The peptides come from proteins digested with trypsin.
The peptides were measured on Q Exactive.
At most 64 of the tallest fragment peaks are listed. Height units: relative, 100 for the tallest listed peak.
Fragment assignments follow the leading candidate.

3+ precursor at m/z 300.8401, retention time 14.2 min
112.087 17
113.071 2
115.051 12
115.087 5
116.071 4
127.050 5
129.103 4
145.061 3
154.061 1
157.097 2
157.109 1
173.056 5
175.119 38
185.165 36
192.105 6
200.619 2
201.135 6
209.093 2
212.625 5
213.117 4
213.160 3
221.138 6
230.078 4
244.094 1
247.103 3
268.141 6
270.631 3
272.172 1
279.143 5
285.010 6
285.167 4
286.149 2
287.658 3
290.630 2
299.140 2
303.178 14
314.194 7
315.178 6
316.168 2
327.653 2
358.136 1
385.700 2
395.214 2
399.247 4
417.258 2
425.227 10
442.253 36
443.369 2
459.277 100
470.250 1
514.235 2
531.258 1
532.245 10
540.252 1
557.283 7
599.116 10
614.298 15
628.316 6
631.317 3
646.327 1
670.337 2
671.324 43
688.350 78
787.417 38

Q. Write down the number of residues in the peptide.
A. A total of 8 residues.

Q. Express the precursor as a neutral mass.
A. The calculation (m/z − 1.00728) × 3 returns 899.498 Da.

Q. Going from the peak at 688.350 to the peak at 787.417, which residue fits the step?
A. Gap 99.067: valine (V), residue mass 99.068.

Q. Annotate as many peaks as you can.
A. 175.12 y1, 459.28 y3, 287.66 y4++, 316.17 y5++, 688.35 y6, 787.42 y7, 213.16 b2, 157.11 y1-H2O, 314.19 y2-NH3, 442.25 y3-NH3, 557.28 y4-NH3, 279.14 y4-NH3++, 614.30 y5-NH3, 670.34 y6-H2O, 671.32 y6-NH3, 385.70 y7-NH3++, 185.17 a2, 115.05 int. GG, 129.10 int. VG-CO, 145.06 int. GD-CO, 157.10 int. VG, 173.06 int. GD, 230.08 int. GGD, 244.09 int. DQ, 285.17 int. QR, 358.14 int. GGDQ, 112.09 imm(R-NH3)

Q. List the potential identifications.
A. LVGGDQRR - 99%